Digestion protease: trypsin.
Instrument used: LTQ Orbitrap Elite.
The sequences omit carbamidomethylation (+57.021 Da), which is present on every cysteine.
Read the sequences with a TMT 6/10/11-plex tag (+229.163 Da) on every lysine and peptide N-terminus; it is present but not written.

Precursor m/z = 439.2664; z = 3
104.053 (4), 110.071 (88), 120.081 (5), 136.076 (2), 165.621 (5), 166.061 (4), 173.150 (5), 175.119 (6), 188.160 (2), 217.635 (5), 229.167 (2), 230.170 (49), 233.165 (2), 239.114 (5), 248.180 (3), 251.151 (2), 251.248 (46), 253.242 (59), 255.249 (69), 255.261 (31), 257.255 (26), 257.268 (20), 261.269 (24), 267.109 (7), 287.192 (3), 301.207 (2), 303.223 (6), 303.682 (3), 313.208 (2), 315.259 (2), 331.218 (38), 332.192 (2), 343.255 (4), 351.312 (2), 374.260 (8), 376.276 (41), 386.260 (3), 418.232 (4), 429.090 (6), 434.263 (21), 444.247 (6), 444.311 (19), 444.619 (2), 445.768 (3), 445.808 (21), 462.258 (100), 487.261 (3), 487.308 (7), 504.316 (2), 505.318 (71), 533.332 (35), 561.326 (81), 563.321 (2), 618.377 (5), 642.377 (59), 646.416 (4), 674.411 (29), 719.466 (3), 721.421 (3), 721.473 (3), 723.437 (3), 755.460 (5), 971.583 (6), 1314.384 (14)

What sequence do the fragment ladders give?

Precursor m/z 439.2664, charge 3+, neutral mass 1314.777 Da.

y series, C-terminal residue first, counted from water plus a proton (19.018):
y1 376.276: +357.258 = K(+229.16)
y2 505.318: +129.042 = E
y3 642.377: +137.059 = H
y4 755.460: +113.083 = L/I
The gap from the last y ion to the whole peptide (MH+) is 560.32, which corresponds to a gap, not read here

b fragments, read from the N-terminus, starting with one proton (1.007):
b1 331.218: +330.211 = T with the terminal +229.16
b2 462.258: +131.040 = M
b3 561.326: +99.068 = V
b4 674.411: +113.085 = L/I
Spacing between the final b ion and MH+ minus water: 623.36 = a gap, not read here

Sequence matched: TMVIHEK (theoretical mass 1314.774 Da). The ladders do not distinguish L from I.

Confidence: firm
Peaks accounted for:
y_1: 376.276
y_2: 505.318
y_3: 642.377
y_4: 755.460
b_1: 331.218
b_2: 462.258
b_3: 561.326
b_4: 674.411
y_2-H2O: 487.308
b_2-H2O: 444.247
a_1: 303.223
a_2: 434.263
a_3: 533.332
a_4: 646.416
int HE-CO: 239.114
int IH: 251.151
int HE: 267.109
imm(M): 104.053
imm(H): 110.071
whole tag: 230.170